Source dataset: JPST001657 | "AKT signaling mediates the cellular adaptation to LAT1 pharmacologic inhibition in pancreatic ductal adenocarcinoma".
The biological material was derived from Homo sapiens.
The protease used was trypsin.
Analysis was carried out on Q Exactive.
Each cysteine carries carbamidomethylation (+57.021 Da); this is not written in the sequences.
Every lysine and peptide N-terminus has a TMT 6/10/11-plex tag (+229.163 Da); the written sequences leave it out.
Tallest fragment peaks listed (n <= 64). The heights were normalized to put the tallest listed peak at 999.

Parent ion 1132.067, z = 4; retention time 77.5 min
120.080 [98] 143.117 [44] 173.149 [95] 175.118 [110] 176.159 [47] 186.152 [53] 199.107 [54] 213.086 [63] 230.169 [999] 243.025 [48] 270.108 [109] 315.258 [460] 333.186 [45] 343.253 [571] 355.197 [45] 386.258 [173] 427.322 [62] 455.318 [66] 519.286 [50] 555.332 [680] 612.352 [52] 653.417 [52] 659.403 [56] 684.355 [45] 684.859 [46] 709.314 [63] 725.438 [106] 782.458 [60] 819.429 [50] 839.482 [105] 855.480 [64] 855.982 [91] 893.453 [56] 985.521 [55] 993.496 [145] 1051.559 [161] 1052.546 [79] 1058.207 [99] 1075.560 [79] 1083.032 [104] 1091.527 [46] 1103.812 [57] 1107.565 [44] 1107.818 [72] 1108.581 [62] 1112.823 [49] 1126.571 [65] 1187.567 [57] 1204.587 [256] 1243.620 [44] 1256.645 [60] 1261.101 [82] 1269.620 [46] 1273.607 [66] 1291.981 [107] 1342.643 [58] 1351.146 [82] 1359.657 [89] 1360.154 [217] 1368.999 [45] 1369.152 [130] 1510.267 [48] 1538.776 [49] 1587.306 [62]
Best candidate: LPN[Deamidated]GLGGPNGFPKPT[Phospho]PEEGPPELNRQSPNSSSAAASVASR at M+1 (prob. 90%)
Mods: deamidation on N3 and phosphorylation on T15 | Calculated mass: 4523.2488 Da | Matched intensity: 66% | Backbone bonds with an ion: 13 of 39 | Protein match: Probable E3 ubiquitin-protein ligase IRF2BPL (IRF2BPL, Q9H1B7) | Location: 189-228 | Taxon: Homo sapiens | Observed mass: 4524.239 Da (M+1 peak) | Residues the ladder does not order: P2-N3, P8-T15, P16-S27, P28-N29, S32-A35, S36-V37, A38-S39
Explained peaks:
* 120.080 = F immonium
* 175.118 = y1
* 213.086 = int(PN[Deamidated])
* 230.169 = tag ion
* 270.108 = int(PN[Deamidated]G)
* 315.258 = a1
* 333.186 = y3
* 343.253 = b1
* 427.322 = int(PK-CO)
* 455.318 = int(PK)
* 519.286 = y5
* 555.332 = b3
* 612.352 = b4
* 659.403 = int(GFPK)
* 725.438 = b5
* 782.458 = b6
* 819.429 = y9
* 839.482 = b7
* 993.496 = y11
* 1083.032 = y22-H2O++
* 1107.565 = b27+++
* 1187.567 = y13-NH3
* 1204.587 = y13
* 1261.101 = y25-NH3++
* 1269.620 = y25++
* 1273.607 = y14-H2O
* 1359.657 = y27-H3PO4++
* 1360.154 = y27-H3PO4++ isotope